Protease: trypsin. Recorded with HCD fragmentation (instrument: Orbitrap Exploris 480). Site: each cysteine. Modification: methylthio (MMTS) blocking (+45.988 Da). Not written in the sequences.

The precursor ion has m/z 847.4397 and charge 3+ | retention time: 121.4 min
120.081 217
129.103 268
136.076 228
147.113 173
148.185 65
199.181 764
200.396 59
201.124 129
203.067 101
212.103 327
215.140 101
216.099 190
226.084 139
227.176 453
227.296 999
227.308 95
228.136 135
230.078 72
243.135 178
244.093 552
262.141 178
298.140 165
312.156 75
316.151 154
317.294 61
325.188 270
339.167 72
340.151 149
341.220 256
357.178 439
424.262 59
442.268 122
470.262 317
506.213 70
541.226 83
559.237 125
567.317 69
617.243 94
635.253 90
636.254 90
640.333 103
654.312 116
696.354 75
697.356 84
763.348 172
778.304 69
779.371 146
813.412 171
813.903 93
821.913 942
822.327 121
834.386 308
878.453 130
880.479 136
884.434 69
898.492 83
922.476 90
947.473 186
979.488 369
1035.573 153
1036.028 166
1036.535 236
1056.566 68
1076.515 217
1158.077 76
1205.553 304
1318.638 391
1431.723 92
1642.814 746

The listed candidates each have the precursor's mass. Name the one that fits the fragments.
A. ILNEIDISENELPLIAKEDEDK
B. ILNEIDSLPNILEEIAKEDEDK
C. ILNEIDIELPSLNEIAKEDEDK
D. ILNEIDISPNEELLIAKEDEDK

B = ILNEIDSLPNILEEIAKEDEDK.

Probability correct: 99%
Peak identities: [(147.11, "y1"), (262.14, "y2"), (506.21, "y4"), (635.25, "y5"), (763.35, "y6"), (834.39, "y7"), (947.47, "y8"), (1076.52, "y9"), (1205.55, "y10"), (1318.64, "y11"), (1431.72, "y12"), (1642.81, "y14"), (821.91, "y14 2+"), (878.45, "y15 2+"), (979.49, "y17 2+"), (1036.03, "y18 2+"), (227.18, "b2"), (341.22, "b3"), (470.26, "b4"), (898.49, "b8"), (129.10, "y1-H2O"), (617.24, "y5-H2O"), (880.48, "b8-H2O"), (199.18, "a2"), (442.27, "a4"), (201.12, "int. SL"), (203.07, "int. DS"), (212.10, "int. PN"), (215.14, "int. EI-CO"), (216.10, "int. NE-CO"), (226.08, "int. NE-H2O"), (228.14, "int. LN"), (243.14, "int. EI"), (244.09, "int. NE"), (298.14, "int. IDS-H2O"), (316.15, "int. IDS"), (325.19, "int. LPN"), (339.17, "int. LNE-H2O"), (357.18, "int. LNE"), (567.32, "int. PNILE"), (696.35, "int. PNILEE"), (1036.54, "y18 2+ isotope")]